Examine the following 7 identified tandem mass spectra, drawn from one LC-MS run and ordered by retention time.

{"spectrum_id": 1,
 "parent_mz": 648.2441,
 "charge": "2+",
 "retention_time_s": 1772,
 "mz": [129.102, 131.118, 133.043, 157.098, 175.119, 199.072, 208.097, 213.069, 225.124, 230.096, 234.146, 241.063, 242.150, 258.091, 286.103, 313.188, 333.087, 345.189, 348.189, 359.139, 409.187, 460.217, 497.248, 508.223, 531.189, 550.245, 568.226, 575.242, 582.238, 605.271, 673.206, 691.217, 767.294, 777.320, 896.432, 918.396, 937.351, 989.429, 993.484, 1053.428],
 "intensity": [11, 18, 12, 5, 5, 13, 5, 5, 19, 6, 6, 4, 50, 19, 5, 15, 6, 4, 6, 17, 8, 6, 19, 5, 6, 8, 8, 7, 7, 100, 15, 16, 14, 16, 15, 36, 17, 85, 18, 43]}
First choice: C(+57.02)PTC(+57.02)GDPC(+57.02)NSK, 0.99
Marked peaks: y5 = 605.271, b2 = 258.091, y8 = 937.351, b3 = 359.139, b6 = 691.217, y7 = 777.320, b6-18 = 673.206, a1 = 133.043, y1-18 = 129.102, y10^2 = 568.226, y2 = 234.146, int(PTC(+57.02)GD) = 531.189, y3 = 348.189, int(C(+57.02)GD) = 333.087, a2 = 230.096, y4 = 508.223

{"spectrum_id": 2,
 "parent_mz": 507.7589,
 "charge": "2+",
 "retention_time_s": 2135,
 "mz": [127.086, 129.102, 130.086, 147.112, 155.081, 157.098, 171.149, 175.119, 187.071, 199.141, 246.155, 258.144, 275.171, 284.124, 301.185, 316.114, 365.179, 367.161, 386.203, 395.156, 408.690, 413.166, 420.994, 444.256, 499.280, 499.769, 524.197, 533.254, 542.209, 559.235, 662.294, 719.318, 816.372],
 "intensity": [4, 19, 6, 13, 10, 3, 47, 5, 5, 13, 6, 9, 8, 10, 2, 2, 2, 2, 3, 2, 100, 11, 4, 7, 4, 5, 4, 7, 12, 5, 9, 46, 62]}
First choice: VVPGEEEQK, 0.99
Marked peaks: y7^2 = 408.690, y7 = 816.372, a2 = 171.149, y6 = 719.318, y1-18 = 129.102, b2 = 199.141, y1 = 147.112, int(PGEEE) = 542.209, int(PGEE) = 413.166, int(PGE) = 284.124, int(PG) = 155.081, y5 = 662.294, y2-17 = 258.144, y2 = 275.171, y4 = 533.254, y1-17 = 130.086, int(GE) = 187.071, int(PG-28) = 127.086, y3-18 = 386.203, int(GEE) = 316.114

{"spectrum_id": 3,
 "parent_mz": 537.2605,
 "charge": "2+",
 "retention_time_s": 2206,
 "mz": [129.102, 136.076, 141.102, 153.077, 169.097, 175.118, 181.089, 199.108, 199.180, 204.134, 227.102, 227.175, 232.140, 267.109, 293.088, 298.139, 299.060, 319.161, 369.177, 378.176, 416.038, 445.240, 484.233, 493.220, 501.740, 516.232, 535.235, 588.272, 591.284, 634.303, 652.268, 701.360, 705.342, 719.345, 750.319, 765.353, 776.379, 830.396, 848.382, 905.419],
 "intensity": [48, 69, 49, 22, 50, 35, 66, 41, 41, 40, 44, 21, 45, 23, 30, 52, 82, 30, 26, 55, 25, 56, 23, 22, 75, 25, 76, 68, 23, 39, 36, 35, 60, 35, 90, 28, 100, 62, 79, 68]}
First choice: APEAAVSEDGK, 0.99
Marked peaks: y8 = 776.379, y5 = 535.235, y10^2 = 501.740, y9 = 905.419, y7 = 705.342, b3 = 298.139, b2 = 169.097, a2 = 141.102, y1-18 = 129.102, y2 = 204.134, y6 = 634.303, y3 = 319.161, b4 = 369.177

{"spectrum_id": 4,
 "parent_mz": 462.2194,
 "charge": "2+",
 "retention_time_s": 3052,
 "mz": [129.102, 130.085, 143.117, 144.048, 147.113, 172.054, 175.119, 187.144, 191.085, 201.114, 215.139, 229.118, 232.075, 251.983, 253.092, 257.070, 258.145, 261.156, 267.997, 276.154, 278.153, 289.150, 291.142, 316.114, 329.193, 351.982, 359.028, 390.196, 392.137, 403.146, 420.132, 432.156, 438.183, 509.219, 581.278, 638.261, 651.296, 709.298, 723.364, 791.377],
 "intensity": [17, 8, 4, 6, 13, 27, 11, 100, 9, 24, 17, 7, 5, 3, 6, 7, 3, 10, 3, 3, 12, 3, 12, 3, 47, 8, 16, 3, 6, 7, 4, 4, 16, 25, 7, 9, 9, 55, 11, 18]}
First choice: TLAEAC(+57.02)MK, 0.99
Marked peaks: a2 = 187.144, y6 = 709.298, y4 = 509.219, y1-18 = 129.102, b2 = 215.139, y3 = 438.183, y1 = 147.113, y2 = 278.153, y5 = 638.261, y1-17 = 130.085, int(AC(+57.02)) = 232.075, int(AEAC(+57.02)) = 432.156

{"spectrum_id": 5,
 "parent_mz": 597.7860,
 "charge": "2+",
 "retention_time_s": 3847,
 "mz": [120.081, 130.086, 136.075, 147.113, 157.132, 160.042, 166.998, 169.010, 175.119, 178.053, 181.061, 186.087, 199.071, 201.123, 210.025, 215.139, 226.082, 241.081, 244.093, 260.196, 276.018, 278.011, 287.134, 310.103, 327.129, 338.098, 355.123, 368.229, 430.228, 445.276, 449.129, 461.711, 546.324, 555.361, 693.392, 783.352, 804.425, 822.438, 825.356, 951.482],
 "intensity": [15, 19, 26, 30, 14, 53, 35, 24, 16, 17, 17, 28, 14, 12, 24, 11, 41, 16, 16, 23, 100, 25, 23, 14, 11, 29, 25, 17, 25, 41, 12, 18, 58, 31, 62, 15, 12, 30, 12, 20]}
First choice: ENEEFTGQLK, 0.99
Marked peaks: y6 = 693.392, y5 = 546.324, y4 = 445.276, b2-18 = 226.082, y1 = 147.113, y7 = 822.438, b3-18 = 355.123, y2 = 260.196, int(TGQ) = 287.134, y8 = 951.482, y1-17 = 130.086, b2 = 244.093, imm F = 120.081, y7-18 = 804.425

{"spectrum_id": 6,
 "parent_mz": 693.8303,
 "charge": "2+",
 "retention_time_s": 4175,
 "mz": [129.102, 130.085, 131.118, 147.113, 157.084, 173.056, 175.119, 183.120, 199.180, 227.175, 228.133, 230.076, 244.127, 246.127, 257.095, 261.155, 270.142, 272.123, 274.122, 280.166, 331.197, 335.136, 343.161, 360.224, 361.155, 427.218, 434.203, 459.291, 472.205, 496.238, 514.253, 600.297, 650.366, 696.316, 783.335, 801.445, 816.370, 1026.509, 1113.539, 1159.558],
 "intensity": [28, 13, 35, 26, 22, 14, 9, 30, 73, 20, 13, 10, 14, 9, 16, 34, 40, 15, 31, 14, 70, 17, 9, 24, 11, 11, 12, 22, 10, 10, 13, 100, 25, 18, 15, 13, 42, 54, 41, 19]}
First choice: LC(+57.02)SPLSEPGDPSK, 0.99
Marked peaks: y6 = 600.297, y3 = 331.197, y10 = 1026.509, y8 = 816.370, y11 = 1113.539, b2 = 274.122, y1-18 = 129.102, y1 = 147.113, y1-17 = 130.085, b3 = 361.155, int(PLSE) = 427.218, a2 = 246.127

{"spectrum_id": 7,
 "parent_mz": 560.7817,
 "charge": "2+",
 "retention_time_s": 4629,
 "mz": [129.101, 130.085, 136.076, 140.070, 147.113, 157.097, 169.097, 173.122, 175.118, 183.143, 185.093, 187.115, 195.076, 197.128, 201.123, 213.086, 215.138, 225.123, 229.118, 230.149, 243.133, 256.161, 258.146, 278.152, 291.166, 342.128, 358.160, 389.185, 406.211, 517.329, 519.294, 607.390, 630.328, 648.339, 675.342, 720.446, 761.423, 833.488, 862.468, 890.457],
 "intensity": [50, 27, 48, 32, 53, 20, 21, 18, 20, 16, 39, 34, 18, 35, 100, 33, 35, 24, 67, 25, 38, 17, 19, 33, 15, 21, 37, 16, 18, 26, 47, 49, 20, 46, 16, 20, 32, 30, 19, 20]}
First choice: ETELELQMK, 0.99
Marked peaks: y1 = 147.113, y1-18 = 129.101, y4 = 519.294, y5 = 648.339, y2 = 278.152, b2-18 = 213.086, y6 = 761.423, y1-17 = 130.085, b3-18 = 342.128, y7 = 890.457, y5-18 = 630.328, y3 = 406.211, y3-17 = 389.185

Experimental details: This sample is of Homo sapiens origin. The proteins underwent trypsin digestion. The spectra were recorded on Q Exactive.